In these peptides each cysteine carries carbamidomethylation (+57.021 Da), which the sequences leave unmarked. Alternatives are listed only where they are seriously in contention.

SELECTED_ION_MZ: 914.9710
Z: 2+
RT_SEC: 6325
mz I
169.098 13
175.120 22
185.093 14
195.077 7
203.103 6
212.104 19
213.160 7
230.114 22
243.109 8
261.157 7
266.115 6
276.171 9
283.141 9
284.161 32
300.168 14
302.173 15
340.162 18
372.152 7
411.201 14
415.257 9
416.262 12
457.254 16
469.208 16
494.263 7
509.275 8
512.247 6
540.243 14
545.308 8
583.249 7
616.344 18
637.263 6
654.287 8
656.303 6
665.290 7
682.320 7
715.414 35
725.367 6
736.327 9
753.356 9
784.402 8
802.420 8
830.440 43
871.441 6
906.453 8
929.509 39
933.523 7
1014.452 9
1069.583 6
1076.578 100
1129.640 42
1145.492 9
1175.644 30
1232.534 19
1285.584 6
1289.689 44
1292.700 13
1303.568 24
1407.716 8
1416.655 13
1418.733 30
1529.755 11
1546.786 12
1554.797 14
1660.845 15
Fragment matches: 169.10 b2, 175.12 y1, 212.10 internal PN, 243.11 internal NQ, 266.12 b3-NH3, 283.14 b3, 340.16 internal PNQ, 372.15 internal NQE, 411.20 b4, 416.26 y3, 469.21 internal PNQE, 512.25 a5, 540.24 b5, 545.31 y4, 583.25 internal PNQEN, 616.34 y5, 637.26 b6-NH3, 654.29 b6, 682.32 internal PNQENV, 715.41 y6, 736.33 b7-NH3, 753.36 b7, 830.44 y7, 906.45 p-NH3(2+), 929.51 y8, 1076.58 y9, 1175.64 y10, 1289.69 y11, 1418.73 y12, 1529.76 y13-NH3, 1546.79 y13, 1660.85 y14
Peptide: APNQENVFVDVAEQLR
Certainty: 90%
Chemical formula: C79H125N23O27; Mass error: +8.7 ppm; Share of listed intensity explained: 61%; Bonds covered: 13 of 15; Precursor neutral mass: 1827.927 Da; Order taken from the database: A1-P2, Q14-L15

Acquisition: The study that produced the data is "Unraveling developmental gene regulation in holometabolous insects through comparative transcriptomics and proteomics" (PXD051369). Organism of origin: Bombyx mori. Recorded for this sample: material: whole animal; time: pupa, day 3 post-pupation; stage: pupa. Proteins were digested with trypsin. MS/MS on Orbitrap Exploris 480, fragmentation by HCD.